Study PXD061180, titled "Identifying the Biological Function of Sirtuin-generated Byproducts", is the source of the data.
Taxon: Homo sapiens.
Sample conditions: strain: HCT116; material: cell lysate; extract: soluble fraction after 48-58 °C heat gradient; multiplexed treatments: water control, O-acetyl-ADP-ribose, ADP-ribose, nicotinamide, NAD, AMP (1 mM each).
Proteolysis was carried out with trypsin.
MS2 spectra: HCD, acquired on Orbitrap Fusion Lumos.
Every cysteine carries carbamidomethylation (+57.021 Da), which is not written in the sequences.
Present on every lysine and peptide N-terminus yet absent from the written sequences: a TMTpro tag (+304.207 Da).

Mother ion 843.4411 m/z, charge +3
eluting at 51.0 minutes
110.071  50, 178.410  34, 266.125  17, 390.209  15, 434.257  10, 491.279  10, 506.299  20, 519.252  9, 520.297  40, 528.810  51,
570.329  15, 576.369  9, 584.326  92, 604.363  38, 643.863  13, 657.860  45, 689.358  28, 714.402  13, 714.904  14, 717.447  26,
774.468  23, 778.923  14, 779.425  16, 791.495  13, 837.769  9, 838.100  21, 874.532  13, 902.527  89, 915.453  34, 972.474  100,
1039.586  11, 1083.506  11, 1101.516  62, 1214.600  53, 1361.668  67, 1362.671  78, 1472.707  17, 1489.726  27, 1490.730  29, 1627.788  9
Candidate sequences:
* EGILGQHQFLEGPEGIENTR: 99%
Modified residues: only the fixed ones; Formula: C104[13C]7H175N29[15N]2O36; Share of listed intensity explained: 88%; Bond coverage: 15 of 19; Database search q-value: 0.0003; Source protein: Integrin alpha-2 (ITGA2, P17301); Organism: Homo sapiens; Residues the ladder does not order: P13-E14, G15-I16, N18-R20
Fragment matches:
y3 390.209
y4 519.252
y6 689.358
y8 915.453
y9 972.474
y10 1101.516
y11 1214.600
y12 1361.668
y13 1489.726
b1 434.257
b2 491.279
b3 604.363
b4 717.447
b5 774.468
b6 902.527
b7 1039.586
b7++ 520.297
b8++ 584.326
b9++ 657.860
b10++ 714.402
b11++ 778.923
y10-H2O 1083.506
y13-NH3 1472.707
a3 576.369
a6 874.532
precursor-NH3+++ 837.769
int(QH) 266.125
Imm-H 110.071
b10++ 13C 714.904
b11++ 13C 779.425
precursor-NH3+++ 13C 838.100
y12 13C 1362.671
y13 13C 1490.730